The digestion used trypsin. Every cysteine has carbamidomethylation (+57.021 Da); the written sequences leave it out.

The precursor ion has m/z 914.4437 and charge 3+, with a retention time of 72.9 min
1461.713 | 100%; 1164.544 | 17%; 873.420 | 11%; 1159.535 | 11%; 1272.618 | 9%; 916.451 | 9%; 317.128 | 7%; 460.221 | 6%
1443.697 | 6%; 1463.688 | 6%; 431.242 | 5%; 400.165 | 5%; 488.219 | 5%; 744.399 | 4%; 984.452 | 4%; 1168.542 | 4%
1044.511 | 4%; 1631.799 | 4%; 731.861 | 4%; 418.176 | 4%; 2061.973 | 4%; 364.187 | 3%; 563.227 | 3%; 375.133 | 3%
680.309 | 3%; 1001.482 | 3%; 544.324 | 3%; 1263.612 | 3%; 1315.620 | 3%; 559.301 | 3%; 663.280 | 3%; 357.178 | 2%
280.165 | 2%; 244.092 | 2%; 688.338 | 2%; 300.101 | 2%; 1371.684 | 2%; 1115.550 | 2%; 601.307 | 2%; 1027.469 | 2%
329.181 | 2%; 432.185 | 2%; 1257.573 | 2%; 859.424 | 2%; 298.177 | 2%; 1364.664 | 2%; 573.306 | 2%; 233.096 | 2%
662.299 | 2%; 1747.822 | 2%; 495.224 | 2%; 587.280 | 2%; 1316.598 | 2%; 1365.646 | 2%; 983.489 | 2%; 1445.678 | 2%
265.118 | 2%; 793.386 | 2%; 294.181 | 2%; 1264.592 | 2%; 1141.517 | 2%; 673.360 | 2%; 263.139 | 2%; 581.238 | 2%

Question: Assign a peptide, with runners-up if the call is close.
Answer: NAMTYVIMADGIPTVYQGQEQHFK
Confidence: 0.99

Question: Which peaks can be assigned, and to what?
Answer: 294.181 [y2], 431.242 [y3], 559.301 [y4], 688.338 [y5], 873.420 [y7], 1001.482 [y8], 1164.544 [y9], 1263.612 [y10], 1364.664 [y11], 1461.713 [y12], 1631.799 [y14], 317.128 [b3], 418.176 [b4], 581.238 [b5], 680.309 [b6], 793.386 [b7], 984.452 [y8-17], 1443.697 [y12-18], 300.101 [b3-17], 400.165 [b4-18], 563.227 [b5-18], 662.299 [b6-18], 663.280 [b6-17], 233.096 [internal MT], 244.092 [internal ADG], 263.139 [internal YV], 265.118 [internal TY], 280.165 [internal PTV-18], 298.177 [internal PTV], 357.178 [internal ADGI], 364.187 [internal TYV], 375.133 [internal MADG], 495.224 [internal MTYV]

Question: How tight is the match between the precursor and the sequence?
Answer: From the calculated m/z, 914.4402, an error of +3.8 ppm follows.

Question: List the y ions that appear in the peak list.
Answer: y2, y3, y4, y5, y7, y8, y9, y10, y11, y12 and y14.